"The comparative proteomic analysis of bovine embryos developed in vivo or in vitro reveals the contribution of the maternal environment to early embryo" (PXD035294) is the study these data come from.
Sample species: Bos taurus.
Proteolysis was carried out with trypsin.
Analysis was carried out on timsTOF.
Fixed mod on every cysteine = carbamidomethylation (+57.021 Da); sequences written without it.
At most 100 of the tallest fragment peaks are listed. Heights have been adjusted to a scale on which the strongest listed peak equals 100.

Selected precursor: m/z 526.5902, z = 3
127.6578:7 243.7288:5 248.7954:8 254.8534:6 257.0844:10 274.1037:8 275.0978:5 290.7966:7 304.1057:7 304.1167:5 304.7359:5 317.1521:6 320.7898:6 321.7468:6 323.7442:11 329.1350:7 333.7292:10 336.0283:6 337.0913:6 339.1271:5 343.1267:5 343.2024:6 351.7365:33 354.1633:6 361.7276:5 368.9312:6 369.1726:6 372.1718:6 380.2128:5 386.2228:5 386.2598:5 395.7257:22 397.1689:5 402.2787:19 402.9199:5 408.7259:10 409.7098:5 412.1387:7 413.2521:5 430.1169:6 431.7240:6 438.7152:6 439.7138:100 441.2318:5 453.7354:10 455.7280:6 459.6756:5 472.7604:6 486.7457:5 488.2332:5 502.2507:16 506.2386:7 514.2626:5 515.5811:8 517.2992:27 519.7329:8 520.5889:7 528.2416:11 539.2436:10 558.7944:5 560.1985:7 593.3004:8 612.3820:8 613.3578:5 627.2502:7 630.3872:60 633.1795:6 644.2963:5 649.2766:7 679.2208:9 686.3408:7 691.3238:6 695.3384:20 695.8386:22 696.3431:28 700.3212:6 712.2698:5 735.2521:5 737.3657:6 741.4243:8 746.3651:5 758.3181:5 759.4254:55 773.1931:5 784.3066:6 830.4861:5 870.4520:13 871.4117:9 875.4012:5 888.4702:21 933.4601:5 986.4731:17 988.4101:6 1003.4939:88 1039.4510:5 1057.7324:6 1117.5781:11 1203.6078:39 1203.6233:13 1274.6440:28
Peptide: STDASLDEELDRVK (confidence 99%)
Modifications: none; Formula: C64H108N18O28; Calculated mass: 1576.7580 Da; Error: -5.9 ppm; Explained intensity: 45%; Cleavages seen: 10 of 13; Protein match: Stomatin-like protein 2, mitochondrial (STOML2, Q32LL2); Residues the ladder does not order: S1-T2, R12-K14
Peak labels: EEL-H2O internal = 354.1633; EEL internal = 372.1718; y3+ = 402.2787; y8++ = 502.2507; y4+ = 517.2992; prec-H2O+++ = 520.5889; y9++ = 558.7944; y10-H2O++ = 593.3004; y5-H2O+ = 612.3820; y5-NH3+ = 613.3578; y5+ = 630.3872; y12-H2O++ = 686.3408; y12++ = 695.3384; y12++ isotope = 695.8386; y12++ 2nd isotope = 696.3431; y6-H2O+ = 741.4243; y6+ = 759.4254; y7-H2O+ = 870.4520; y7+ = 888.4702; y8-NH3+ = 986.4731; y8+ = 1003.4939; y10+ = 1203.6078; y11+ = 1274.6440